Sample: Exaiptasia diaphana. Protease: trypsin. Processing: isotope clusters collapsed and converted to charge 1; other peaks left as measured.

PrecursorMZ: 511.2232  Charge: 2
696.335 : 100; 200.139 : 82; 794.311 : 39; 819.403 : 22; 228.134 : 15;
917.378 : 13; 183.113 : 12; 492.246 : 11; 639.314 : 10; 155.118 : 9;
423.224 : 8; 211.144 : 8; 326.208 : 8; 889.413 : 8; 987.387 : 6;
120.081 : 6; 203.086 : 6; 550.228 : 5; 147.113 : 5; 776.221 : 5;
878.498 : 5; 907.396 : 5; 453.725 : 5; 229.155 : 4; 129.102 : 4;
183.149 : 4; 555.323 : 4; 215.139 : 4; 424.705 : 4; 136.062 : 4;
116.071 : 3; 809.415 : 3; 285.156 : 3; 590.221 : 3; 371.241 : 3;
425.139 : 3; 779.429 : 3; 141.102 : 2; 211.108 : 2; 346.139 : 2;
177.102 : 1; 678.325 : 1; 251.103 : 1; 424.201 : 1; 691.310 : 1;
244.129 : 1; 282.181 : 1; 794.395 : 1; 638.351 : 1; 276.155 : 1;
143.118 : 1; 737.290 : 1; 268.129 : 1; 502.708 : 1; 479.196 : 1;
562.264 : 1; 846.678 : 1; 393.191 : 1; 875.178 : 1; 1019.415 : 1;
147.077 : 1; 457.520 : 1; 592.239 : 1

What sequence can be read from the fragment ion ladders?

Precursor record: m/z 511.2232 | charge 2+ | neutral mass 1020.432 Da.

y ions, from the C-terminus, starting at water plus a proton (19.018):
y1 147.113: +128.095 = K
y2 276.155: +129.042 = E
y3 423.224: +147.069 = F
y4 590.221: +166.997 = S(+79.97)
y5 737.290: +147.069 = F
y6 794.311: +57.021 = G
y7 907.396: +113.085 = L/I
MH+ - last y ion: 114.04 = N

b-ion ladder, read starting at the N-terminus, from a single proton (1.007):
b2 228.134: +227.127 = a gap that may be A + R, or L/I + N, or Q + V (this step gives no order)
b3 285.156: +57.022 = G

We match the spectrum to NLGFS(ph)FEK, calculated mass 1020.432 Da. The steps do not tell L from I, so the letters chosen there are not shown by the ladders.

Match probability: 99%
Annotation:
- y1 +K, 147.113
- y2 +E, 276.155
- y3 +F, 423.224
- y4 +S(ph), 590.221
- y5 +F, 737.290
- y6 +G, 794.311
- y7 +L, 907.396
- b2 +NL, 228.134
- b3 +G, 285.156
- y1-H2O, 129.102
- y4-H3PO4, 492.246
- y5-H3PO4, 639.314
- y6-H3PO4, 696.335
- y7-H3PO4, 809.415
- b2-NH3, 211.108
- b3-NH3, 268.129
- a2, 200.139
- parent-NH3++, 502.708
- imm(F), 120.081